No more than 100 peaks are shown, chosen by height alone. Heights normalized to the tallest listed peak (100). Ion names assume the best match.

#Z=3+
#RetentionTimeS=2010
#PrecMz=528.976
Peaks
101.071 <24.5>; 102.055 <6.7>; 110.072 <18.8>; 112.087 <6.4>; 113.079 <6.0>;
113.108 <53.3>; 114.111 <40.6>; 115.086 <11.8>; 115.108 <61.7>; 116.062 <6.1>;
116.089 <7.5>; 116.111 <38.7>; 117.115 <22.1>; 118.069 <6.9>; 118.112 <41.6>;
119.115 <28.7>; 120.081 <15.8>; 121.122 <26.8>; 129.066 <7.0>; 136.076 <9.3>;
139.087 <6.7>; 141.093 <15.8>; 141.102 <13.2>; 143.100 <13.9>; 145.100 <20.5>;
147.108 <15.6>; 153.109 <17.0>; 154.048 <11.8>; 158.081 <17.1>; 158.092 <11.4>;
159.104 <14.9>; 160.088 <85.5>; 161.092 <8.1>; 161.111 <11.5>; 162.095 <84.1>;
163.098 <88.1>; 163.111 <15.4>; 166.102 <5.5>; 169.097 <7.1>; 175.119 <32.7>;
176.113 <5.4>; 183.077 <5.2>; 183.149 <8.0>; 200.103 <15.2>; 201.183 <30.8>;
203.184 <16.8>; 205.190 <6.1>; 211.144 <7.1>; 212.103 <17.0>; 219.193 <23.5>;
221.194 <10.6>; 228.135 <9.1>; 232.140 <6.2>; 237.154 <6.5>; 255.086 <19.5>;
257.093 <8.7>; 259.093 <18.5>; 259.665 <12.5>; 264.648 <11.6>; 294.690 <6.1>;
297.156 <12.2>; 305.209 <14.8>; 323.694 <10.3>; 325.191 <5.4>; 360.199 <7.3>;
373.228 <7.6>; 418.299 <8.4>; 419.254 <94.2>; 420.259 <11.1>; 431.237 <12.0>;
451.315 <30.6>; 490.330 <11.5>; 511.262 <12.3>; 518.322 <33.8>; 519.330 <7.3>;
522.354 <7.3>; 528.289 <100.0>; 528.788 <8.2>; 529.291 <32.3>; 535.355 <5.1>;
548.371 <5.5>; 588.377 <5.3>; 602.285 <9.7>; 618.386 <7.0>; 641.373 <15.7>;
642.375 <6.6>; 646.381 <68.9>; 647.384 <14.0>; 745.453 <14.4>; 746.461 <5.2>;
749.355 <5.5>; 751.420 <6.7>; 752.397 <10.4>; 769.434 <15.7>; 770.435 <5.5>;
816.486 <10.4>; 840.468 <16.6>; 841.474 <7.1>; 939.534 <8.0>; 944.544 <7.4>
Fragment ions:
175.12,y1
232.14,y2
360.20,y3
431.24,y4
264.65,y5(2+)
641.37,y6
769.43,y7
840.47,y8
939.53,y9
419.25,b1
518.32,b2
646.38,b3
745.45,b4
816.49,b5
944.54,b6
158.09,y1-17
511.26,y5-17
752.40,y7-17
490.33,a2
618.39,a3
297.16,internal PAQ
101.07,imm(Q)
112.09,imm(R-17)
113.11,tag reporter
114.11,tag reporter
115.11,tag reporter
116.11,tag reporter
117.12,tag reporter
118.11,tag reporter
119.12,tag reporter
121.12,tag reporter
420.26,b1 isotope
519.33,b2 isotope
642.38,y6 isotope
647.38,b3 isotope
746.46,b4 isotope
770.44,y7 isotope
841.47,y8 isotope
Ranking:
- [iTRAQ8plex]-NVQVAQLPAQGR (prob. 99%)
Calculated monoisotopic mass: 1583.9050 Da; Explained intensity: 44%; Protein: Neutrophil elastase (ELANE, P08246); Position in protein: 132-143; Observed mass: 1583.906 Da; Specificity: one end was not made by the enzyme

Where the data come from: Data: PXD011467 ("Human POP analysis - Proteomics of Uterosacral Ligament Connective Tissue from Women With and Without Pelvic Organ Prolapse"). Sample source (organism): Homo sapiens. Sample details: material: uterosacral ligament connective tissue. The sample was digested using trypsin. Mass spectrometer: Q Exactive.